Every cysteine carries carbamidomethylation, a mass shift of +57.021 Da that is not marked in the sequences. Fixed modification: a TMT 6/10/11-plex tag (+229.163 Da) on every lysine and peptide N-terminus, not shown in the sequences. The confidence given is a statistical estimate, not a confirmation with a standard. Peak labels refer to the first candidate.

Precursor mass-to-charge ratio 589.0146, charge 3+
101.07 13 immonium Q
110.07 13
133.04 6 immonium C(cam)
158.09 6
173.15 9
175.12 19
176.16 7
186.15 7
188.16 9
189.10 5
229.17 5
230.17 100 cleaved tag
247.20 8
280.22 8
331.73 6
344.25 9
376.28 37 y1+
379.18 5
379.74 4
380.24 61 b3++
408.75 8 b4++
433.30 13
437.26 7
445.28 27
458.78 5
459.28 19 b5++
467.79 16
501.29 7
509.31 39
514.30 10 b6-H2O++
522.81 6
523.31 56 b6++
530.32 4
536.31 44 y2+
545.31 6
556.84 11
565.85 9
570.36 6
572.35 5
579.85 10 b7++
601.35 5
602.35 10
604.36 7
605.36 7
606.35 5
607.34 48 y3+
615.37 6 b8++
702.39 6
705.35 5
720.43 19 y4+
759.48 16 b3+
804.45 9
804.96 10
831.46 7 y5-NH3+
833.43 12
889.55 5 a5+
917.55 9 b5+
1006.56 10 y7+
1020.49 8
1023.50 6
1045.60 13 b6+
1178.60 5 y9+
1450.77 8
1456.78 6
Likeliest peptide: KGDGTQLACK (confidence 0.99)
Mods: only the fixed ones | Elemental formula: C67[13C]12H136N17[15N]3O22S | Share of listed intensity explained: 57% | Protein's organism: Mus musculus | Neutral mass: 1764.022 Da | Order not shown by the fragments: G2-D3

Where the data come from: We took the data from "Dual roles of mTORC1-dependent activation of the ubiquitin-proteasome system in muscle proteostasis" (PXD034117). This sample is of Mus musculus origin. Recorded for this sample: material: skeletal muscle. Enzyme: trypsin. Instrument: Q Exactive HF.